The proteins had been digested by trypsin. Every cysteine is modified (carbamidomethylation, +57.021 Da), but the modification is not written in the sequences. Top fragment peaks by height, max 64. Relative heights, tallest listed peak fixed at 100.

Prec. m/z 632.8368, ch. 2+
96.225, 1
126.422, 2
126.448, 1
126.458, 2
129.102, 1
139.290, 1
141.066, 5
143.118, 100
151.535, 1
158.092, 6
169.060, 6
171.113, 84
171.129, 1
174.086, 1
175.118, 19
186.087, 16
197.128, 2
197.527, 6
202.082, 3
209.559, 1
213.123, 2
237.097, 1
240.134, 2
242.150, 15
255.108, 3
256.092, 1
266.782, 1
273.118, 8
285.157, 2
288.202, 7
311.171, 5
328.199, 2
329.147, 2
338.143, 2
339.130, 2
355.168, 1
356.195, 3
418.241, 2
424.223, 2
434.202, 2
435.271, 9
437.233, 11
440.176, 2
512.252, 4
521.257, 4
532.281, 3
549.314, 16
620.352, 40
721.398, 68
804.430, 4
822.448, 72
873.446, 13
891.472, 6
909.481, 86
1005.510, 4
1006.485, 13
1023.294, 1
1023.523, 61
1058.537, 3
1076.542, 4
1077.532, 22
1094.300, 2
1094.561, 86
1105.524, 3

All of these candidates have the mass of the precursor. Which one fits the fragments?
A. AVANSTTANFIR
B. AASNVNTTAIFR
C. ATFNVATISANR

Best fit: A

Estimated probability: 0.99
Identified fragments:
143.118: a2
158.092: y1-NH3
171.113: b2
174.086: int. NS-CO
175.118: y1
186.087: int. AN
202.082: int. NS
242.150: b3
255.108: int. ANS-H2O
273.118: int. ANS
285.157: int. VAN
288.202: y2
328.199: a4
356.195: b4
418.241: y3-NH3
434.202: int. TANF
435.271: y3
549.314: y4
620.352: y5
721.398: y6
804.430: y7-H2O
822.448: y7
891.472: y8-H2O
909.481: y8
1005.510: y9-H2O
1023.523: y9
1076.542: y10-H2O
1077.532: y10-NH3
1094.561: y10